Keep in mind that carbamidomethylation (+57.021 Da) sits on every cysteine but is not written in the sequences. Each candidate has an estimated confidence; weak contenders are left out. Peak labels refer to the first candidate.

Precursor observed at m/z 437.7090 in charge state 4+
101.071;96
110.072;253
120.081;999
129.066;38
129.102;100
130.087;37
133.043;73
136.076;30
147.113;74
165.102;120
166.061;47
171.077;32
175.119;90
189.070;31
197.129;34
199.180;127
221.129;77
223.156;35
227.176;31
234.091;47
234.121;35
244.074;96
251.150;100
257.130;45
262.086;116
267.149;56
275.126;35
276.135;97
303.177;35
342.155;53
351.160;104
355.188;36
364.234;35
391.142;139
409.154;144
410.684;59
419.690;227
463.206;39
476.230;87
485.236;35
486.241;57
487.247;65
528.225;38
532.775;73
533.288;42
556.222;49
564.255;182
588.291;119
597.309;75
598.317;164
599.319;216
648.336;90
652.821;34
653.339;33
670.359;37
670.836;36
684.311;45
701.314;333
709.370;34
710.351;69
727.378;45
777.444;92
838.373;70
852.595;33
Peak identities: y1 at 175.119; y2 at 303.177; y3 at 463.206; y4 at 564.255; y5 at 701.314; y5 2+ at 351.160; y6 at 838.373; y6 2+ at 419.690; y7 2+ at 476.230; y8 2+ at 532.775; b2 at 262.086; b3 at 409.154; b4 at 556.222; y5-H2O 2+ at 342.155; y6-H2O 2+ at 410.684; y9-NH3 2+ at 588.291; b2-H2O at 244.074; b3-H2O at 391.142; a1 at 133.043; a2 at 234.091; a4 at 528.225; IL-CO internal at 199.180; LH-CO internal at 223.156; IL internal at 227.176; LH internal at 251.150; HH internal at 275.126; FQ internal at 276.135; ILH internal at 364.234; imm Q at 101.071; imm H at 110.072; imm F at 120.081
Possible identities:
#1 CTFFQILHHTCQR [secure, 99%]
Modified residues: only the fixed ones
Formula: C76H114N24O20S2
Matched intensity: 67%
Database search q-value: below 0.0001
Source protein: Syntaxin-binding protein 6 (Stxbp6, Q8R3T5)
Species: Mus musculus
Measured neutral mass: 1746.807 Da

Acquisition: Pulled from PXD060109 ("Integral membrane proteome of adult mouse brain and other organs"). The sample originates from Mus musculus. Label-free quantitative proteomics of integral membrane fractions from brain and other organs of adult wild-type mice, used to compare the abundance of calcium transport systems (PMCA, NCX, SERCA) across tissues. There is one run per tissue. Recorded for this sample: genotype: wild type; material: forebrain; extract: integral membrane fraction (carbonate-extracted); time: adult. Proteins were cut into peptides with trypsin.